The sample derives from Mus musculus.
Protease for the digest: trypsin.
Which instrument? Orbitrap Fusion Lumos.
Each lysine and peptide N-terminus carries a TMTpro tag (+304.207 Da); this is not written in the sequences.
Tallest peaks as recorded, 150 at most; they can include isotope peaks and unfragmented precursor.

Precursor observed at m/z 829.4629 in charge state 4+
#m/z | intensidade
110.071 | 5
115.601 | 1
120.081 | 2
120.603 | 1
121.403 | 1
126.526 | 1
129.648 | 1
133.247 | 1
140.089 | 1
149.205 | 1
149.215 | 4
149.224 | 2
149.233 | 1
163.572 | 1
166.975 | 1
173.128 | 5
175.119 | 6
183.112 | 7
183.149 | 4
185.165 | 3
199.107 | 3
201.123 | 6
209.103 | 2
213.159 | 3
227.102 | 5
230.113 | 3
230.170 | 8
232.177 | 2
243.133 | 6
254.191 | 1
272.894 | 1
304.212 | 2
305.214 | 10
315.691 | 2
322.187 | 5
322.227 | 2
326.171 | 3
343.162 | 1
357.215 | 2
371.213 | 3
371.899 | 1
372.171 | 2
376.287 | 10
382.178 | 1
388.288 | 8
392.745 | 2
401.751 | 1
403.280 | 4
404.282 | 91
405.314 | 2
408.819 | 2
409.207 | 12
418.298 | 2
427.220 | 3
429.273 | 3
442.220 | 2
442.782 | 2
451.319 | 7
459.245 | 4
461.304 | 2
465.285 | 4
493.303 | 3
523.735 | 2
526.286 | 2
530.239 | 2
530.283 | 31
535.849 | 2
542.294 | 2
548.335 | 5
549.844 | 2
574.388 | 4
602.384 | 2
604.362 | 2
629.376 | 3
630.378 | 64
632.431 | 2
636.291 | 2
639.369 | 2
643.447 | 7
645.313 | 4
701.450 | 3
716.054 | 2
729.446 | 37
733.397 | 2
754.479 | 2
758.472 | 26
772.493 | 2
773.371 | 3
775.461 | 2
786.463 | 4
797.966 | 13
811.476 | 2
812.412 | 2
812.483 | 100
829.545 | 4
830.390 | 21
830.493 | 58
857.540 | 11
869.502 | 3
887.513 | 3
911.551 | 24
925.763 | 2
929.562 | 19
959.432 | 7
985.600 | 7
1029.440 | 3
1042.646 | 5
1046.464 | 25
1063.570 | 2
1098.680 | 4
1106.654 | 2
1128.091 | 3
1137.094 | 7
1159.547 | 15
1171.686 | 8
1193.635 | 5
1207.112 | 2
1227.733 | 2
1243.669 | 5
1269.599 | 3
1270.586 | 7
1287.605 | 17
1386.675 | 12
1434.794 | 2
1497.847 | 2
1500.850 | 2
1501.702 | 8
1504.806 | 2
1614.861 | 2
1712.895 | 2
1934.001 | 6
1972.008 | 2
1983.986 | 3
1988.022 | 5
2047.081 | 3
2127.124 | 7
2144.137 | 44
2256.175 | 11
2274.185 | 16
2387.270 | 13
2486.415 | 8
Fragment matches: 812.483 [b5-H2O] | 404.282 [b1] | 630.378 [b3] | 2144.137 [y16] | 729.446 [b4] | 530.283 [y4] | 758.472 [PLKD internal] | 1046.464 [y9] | 911.551 [b6-H2O] | 929.562 [b6] | 1287.605 [y11] | 1159.547 [y10] | 1386.675 [y12] | 857.540 [PLKDV internal] | 376.287 [a1] | 305.214 [intact tag] | 1171.686 [b8] | 1501.702 [y13] | 1137.094 [y17 2+] | 1270.586 [y11-NH3] | 985.600 [PLKDVQ internal] | 959.432 [y8] | 643.447 [PLK internal] | 2127.124 [y16-NH3] | 183.112 [VT-H2O internal] | 201.123 [VT internal] | 243.133 [LE internal] | 1934.001 [y14] | 175.119 [y1] | 110.071 [imm H] | 1193.635 [y18 2+] | 173.128 [VT-CO internal] | 548.335 [KD internal] | 322.187 [y2] | 1042.646 [b7] | 227.102 [PE internal] | 459.245 [y3] | 645.313 [y5] | 1128.091 [y17-H2O 2+] | 1029.440 [y9-NH3] | 185.165 [VL-CO internal] | 326.171 [PEV internal] | 199.107 [PE-CO internal] | 2047.081 [y15] | 213.159 [VL internal] | 773.371 [y6] | 1269.599 [y11-H2O] | 701.450 [a4] | 427.220 [PEVT internal] | 1063.570 [y16-H2O 2+] | 772.493 [EPLK internal] | 602.384 [a3] | 523.735 [y9 2+] | 120.081 [imm F] | 775.461 [KDVQ internal] | 639.369 [PEVTVL internal] | 526.286 [PEVTV internal] | 442.220 [y3-NH3] | 209.103 [AH internal] | 343.162 [DVQ internal]
Leading candidate: VPEVTVLEPLKDVQLSEGQDAHFR
Posterior probability: 0.99
Modifications: only the fixed ones; Calculated monoisotopic mass: 3313.8167 Da; Bonds covered: 20 of 23; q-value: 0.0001; Organism: Mus musculus; Neutral mass: 3313.822 Da; Order not fixed by the main ion series: P2-E3, T5-V6, E17-G18